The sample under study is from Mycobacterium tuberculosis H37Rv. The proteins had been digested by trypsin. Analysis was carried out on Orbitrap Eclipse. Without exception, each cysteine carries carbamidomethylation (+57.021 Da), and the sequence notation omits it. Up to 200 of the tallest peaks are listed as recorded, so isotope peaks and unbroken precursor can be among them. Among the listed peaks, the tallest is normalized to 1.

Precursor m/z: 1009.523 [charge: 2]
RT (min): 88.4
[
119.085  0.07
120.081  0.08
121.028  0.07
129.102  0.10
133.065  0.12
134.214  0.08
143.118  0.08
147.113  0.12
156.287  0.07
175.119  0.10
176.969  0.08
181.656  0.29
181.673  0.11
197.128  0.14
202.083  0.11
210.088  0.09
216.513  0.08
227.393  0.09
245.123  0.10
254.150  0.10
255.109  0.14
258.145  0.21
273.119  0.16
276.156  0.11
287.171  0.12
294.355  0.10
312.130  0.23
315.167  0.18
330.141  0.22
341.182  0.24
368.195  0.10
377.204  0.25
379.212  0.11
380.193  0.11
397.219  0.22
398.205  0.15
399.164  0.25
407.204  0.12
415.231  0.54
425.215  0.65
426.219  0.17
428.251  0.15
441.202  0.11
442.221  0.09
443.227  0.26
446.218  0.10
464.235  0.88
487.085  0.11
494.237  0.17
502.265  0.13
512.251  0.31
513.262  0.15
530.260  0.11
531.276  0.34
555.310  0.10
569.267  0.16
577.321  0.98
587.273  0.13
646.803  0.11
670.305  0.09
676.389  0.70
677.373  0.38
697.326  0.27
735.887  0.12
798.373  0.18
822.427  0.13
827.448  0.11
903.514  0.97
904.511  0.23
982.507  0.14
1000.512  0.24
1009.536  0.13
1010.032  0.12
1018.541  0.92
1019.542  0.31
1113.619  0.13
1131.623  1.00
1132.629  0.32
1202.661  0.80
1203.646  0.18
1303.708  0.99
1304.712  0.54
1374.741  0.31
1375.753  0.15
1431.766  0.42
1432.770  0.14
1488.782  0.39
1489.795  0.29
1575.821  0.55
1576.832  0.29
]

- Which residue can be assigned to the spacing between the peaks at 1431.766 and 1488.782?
  Peak-to-peak difference 57.016; matches glycine (G), residue mass 57.021.

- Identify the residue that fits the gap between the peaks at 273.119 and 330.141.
  The peaks are 57.022 apart, matching glycine (G) with residue mass 57.021.

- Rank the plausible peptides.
  GAGSGLSGGATALDGGIVLSTEK
Match confidence: 0.99

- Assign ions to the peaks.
  y(1) +K: 147.113
y(2) +E: 276.156
y(3) +T: 377.204
y(4) +S: 464.235
y(5) +L: 577.321
y(6) +V: 676.389
y(9) +GGI: 903.514
y(10) +D: 1018.541
y(11) +L: 1131.623
y(12) +A: 1202.661
y(13) +T: 1303.708
y(14) +A: 1374.741
y(15) +G: 1431.766
y(16) +G: 1488.782
y(17) +S: 1575.821
b(4): 273.119
b(5) +G: 330.141
b(6) +L: 443.227
b(7) +S: 530.260
b(8) +G: 587.273
b(13): 1000.512
y(1)-H2O: 129.102
y(2)-H2O: 258.145
y(4)-H2O: 446.218
y(11)-H2O: 1113.619
y(16)-H2O²⁺: 735.887
b(4)-H2O: 255.109
b(5)-H2O: 312.130
b(6)-H2O: 425.215
b(7)-H2O: 512.251
b(8)-H2O: 569.267
b(10)-H2O: 697.326
b(11)-H2O: 798.373
b(13)-H2O: 982.507
a(4): 245.123
a(6): 415.231
a(7): 502.265
int(GSG): 202.083
int(GSGL): 315.167
b(6)-H2O iso1: 426.219
y(9) iso1: 904.511
y(10) iso1: 1019.542
y(11) iso1: 1132.629
y(13) iso1: 1304.712
y(14) iso1: 1375.753
y(15) iso1: 1432.770
y(16) iso1: 1489.795
y(17) iso1: 1576.832

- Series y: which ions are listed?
  y1, y2, y3, y4, y5, y6, y9, y10, y11, y12, y13, y14, y15, y16 and y17.

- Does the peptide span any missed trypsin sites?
  The peptide contains none.

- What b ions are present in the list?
  b4, b5, b6, b7, b8 and b13.

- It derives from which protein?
  Probable oxidoreductase (Rv1257c, Q11061), residues 71 to 93.